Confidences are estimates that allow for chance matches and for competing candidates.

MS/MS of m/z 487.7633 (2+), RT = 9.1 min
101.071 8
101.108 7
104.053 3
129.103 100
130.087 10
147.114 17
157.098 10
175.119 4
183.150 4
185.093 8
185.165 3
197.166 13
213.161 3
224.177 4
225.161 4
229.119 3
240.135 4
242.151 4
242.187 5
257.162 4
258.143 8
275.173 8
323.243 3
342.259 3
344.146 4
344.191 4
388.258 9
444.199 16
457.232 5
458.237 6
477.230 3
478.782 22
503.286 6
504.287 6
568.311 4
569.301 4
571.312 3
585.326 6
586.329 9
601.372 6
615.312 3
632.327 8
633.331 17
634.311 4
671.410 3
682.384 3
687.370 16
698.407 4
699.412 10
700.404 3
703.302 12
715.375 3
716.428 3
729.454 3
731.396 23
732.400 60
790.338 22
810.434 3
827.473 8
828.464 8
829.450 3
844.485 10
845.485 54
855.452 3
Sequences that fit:
#1 STVPIGTGDK [uncertain]
#2 RAQDDLQK picked at isotope +1 [outside chance]
Marked peaks, taking the likeliest candidate: 101.108 = imm K; 129.103 = y1-H2O; 130.087 = y1-NH3; 147.114 = y1; 344.191 = y7^2+; 477.230 = y5; 687.370 = y7

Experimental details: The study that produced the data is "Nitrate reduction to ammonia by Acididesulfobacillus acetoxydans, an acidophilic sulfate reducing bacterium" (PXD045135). The sample originates from Acididesulfobacillus acetoxydans. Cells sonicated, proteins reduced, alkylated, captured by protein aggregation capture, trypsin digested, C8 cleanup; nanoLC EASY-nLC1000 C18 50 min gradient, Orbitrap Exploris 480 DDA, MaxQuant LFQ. Conditions of this sample: strain: DSM 29876; material: cells; medium: anoxic basal medium with glycerol and yeast extract; time: mid-exponential phase; treatment: nitrate as electron acceptor (20 mM nitrate). Peptides were produced with trypsin as the protease. Instrument: Orbitrap Exploris 480 (fragmentation by HCD).